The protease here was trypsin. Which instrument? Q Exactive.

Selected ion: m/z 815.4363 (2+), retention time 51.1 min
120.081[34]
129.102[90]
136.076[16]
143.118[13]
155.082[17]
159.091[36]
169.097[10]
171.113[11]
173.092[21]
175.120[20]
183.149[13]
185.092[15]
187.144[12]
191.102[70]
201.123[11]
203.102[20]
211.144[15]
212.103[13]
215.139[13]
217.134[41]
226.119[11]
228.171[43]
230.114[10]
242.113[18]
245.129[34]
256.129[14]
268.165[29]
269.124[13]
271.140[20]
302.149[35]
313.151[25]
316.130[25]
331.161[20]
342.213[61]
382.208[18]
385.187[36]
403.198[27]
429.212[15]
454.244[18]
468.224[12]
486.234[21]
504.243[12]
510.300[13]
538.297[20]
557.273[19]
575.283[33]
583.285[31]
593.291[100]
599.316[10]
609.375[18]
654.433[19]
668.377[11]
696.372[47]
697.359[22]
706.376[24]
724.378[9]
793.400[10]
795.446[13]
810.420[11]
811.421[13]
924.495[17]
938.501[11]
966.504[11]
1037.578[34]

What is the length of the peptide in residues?
Length: 15 residues.

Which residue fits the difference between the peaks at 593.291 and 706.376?
The residue mass of leucine or isoleucine (L/I) is 113.084, which matches the gap of 113.085.

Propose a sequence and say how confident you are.
1. VKNPGLWELPFGTTA (confidence 99%)

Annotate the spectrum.
120.081 (immonium F), 159.091 (immonium W), 173.092 (y2-H2O), 191.102 (y2), 211.144 (b2-NH3), 228.171 (b2), 268.165 (int PGL), 269.124 (int NPG), 302.149 (int PFG), 331.161 (y4-H2O), 342.213 (b3), 382.208 (int NPGL), 403.198 (int PFGT), 429.212 (int LWE), 454.244 (int PGLW), 486.234 (int GLWE), 504.243 (int PFGTT), 575.283 (y6-H2O), 583.285 (int PGLWE), 593.291 (y6), 609.375 (b6), 696.372 (int PGLWEL), 706.376 (y7), 795.446 (b7), 924.495 (b8), 1037.578 (b9)

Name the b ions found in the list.
b2, b3, b6, b7, b8 and b9.